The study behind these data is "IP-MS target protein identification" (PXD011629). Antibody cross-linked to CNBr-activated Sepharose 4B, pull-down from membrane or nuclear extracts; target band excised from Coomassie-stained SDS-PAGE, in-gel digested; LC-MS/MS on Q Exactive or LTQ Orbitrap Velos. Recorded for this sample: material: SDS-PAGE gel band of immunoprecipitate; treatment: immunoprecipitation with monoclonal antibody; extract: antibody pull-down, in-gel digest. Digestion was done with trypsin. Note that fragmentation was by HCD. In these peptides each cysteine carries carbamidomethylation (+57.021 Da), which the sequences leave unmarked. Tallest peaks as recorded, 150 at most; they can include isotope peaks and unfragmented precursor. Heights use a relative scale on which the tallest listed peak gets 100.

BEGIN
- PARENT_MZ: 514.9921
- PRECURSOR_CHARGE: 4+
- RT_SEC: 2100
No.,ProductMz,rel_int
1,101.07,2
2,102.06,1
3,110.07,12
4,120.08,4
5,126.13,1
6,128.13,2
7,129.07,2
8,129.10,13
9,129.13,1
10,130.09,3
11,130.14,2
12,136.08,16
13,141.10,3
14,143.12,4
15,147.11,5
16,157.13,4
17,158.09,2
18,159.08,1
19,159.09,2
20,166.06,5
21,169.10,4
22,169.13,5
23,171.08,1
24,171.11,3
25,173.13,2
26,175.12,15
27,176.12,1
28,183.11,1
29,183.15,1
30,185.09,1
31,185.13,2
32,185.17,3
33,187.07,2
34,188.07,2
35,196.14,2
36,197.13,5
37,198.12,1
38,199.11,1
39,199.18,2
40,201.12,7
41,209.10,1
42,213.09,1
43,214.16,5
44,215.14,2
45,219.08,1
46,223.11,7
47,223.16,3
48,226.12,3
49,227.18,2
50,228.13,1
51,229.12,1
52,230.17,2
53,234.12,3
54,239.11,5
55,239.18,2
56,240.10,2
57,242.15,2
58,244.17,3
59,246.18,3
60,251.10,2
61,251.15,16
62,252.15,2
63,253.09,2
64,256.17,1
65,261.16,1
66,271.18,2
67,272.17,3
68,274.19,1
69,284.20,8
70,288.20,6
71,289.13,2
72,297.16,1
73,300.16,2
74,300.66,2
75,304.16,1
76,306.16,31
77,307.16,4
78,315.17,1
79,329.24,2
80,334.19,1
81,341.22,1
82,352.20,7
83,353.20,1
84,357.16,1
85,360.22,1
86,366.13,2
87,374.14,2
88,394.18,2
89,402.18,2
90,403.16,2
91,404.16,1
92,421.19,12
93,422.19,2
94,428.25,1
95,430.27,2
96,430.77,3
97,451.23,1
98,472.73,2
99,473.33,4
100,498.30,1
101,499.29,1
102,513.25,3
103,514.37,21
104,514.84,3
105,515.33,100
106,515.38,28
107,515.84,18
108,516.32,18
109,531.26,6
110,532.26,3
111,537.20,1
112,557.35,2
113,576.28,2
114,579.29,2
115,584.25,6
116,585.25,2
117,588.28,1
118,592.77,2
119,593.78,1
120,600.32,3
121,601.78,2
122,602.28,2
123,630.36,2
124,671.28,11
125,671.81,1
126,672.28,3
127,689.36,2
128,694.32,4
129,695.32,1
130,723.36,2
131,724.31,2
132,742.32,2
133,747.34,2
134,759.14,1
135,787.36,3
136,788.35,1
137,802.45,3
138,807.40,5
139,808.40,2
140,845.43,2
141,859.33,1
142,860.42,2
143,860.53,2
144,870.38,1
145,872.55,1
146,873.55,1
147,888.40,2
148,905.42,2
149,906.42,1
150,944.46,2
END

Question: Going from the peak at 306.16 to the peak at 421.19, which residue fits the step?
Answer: The residue mass of aspartate (D) is 115.03, which matches the gap of 115.03.

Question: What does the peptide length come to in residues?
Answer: Number of residues: 17.

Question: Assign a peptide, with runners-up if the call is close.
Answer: IHTPM(+15.99)EYKGELASYDMR [99%]

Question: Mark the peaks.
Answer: 102.06 immonium E; 110.07 immonium H; 136.08 immonium Y; 158.09 y1-NH3; 175.12 y1; 176.12 y1 iso1; 223.16 a2; 251.15 b2; 252.15 b2 iso1; 289.13 y2-NH3; 297.16 internal-KGE-H2O; 300.16 internal-GEL; 306.16 y2; 307.16 y2 iso1; 315.17 internal-KGE; 334.19 b3-H2O; 352.20 b3; 353.20 b3 iso1; 366.13 internal-SYD; 374.14 internal-PM(+15.99)E; 421.19 y3; 422.19 y3 iso1; 428.25 internal-KGEL; 537.20 internal-PM(+15.99)EY; 576.28 y10-H2O^2+; 584.25 y4; 585.25 y4 iso1; 592.77 b10-H2O^2+; 601.78 b10^2+; 602.28 b10^2+ iso1; 671.28 y5; 672.28 y5 iso1; 724.31 y6-H2O; 742.32 y6; 870.38 b7-H2O; 888.40 b7

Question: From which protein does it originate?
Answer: Isocitrate dehydrogenase [NAD] subunit beta, mitochondrial (IDH3B, O43837, Homo sapiens), residues 115 to 131.